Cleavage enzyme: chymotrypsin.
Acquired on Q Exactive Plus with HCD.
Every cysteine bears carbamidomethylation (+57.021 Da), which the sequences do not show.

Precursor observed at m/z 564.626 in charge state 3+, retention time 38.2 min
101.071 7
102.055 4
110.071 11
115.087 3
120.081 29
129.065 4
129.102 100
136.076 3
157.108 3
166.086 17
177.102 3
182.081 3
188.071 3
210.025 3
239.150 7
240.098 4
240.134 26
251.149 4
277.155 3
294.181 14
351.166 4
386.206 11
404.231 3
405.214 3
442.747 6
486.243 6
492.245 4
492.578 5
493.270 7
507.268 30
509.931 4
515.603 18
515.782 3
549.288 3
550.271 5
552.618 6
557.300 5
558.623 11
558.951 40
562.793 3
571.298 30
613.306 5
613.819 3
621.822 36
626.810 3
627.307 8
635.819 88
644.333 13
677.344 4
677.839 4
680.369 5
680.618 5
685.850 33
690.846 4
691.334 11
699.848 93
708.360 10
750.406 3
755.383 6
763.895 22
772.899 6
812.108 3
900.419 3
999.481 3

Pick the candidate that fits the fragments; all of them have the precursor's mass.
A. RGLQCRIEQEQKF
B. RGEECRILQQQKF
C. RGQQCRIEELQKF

A
b and y ions with a match: 9 for A, 5 for B and 5 for C.

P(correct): 99%
Labelled peaks: 166.09: y(1); 294.18: y(2); 386.21: b(6)^2+; 442.75: b(7)^2+; 507.27: b(8)^2+; 571.30: b(9)^2+; 635.82: b(10)^2+; 699.85: b(11)^2+; 763.90: b(12)^2+; 277.16: y(2)-NH3; 404.23: y(3)-H2O; 405.21: y(3)-NH3; 626.81: b(10)-H2O^2+; 627.31: b(10)-NH3^2+; 690.85: b(11)-H2O^2+; 691.33: b(11)-NH3^2+; 755.38: b(12)-NH3^2+; 558.62: precursor-H2O^3+; 558.95: precursor-NH3^3+; 101.07: imm(Q); 102.06: imm(E); 120.08: imm(F)